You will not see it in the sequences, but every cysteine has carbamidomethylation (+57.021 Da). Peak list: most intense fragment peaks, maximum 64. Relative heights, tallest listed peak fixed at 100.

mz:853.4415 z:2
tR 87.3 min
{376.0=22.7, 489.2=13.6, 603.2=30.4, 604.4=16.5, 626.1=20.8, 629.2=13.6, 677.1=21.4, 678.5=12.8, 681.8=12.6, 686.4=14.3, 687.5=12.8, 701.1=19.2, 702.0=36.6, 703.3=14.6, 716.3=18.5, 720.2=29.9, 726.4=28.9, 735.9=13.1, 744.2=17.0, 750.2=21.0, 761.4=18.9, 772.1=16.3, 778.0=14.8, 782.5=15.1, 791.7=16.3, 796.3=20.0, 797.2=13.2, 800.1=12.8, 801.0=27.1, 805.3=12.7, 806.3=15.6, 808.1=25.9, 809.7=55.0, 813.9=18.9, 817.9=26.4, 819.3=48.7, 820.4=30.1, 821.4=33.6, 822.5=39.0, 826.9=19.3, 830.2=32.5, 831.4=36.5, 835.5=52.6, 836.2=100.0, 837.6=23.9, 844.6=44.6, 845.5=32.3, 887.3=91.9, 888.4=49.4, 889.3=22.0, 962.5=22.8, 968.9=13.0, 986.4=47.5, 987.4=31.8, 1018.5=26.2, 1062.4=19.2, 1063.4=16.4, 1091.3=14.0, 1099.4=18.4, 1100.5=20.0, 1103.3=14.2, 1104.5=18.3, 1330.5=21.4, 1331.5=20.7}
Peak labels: 376.0 y4, 489.2 y5, 603.2 y6, 716.3 y7, 720.2 b7, 819.3 b8, 820.4 b8 M+1, 830.2 y8, 844.6 precursor-H2O(2+), 887.3 y9, 888.4 y9 M+1, 986.4 y10, 987.4 y10 M+1, 1099.4 y11, 1103.3 b11, 1330.5 b13, 1331.5 b13 M+1
Interpretation: GDSVTFIVGNINLN(deam)GGK - 0.90
Modifications: deamidation on N14; Calculated monoisotopic mass: 1704.8683 Da; Precursor mass error: +0.1 ppm; Bond coverage: 8 of 16; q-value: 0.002; From protein: Protein YdhQ (ydhQ, P77552); Organism: Escherichia coli; Observed mass: 1704.868 Da; Stretches of unproven order: G1-F6, N14-K17

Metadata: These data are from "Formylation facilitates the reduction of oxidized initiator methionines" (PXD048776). This one is from Escherichia coli. In vitro reduction of oxidized formylated substrate by MsrA or MsrB; peptides analysed on a 30 cm C18 nanoLC column with an Easy nLC-1200 coupled to an Orbitrap Fusion Lumos, positive mode, data-dependent acquisition with CID ion-trap MS2. Sample details: method: C18 nanoLC, Orbitrap Fusion Lumos, positive mode, DDA CID. The digesting enzyme was trypsin. Precursors were fragmented using CID. MS2 resolution: low (0.5 m/z tolerance).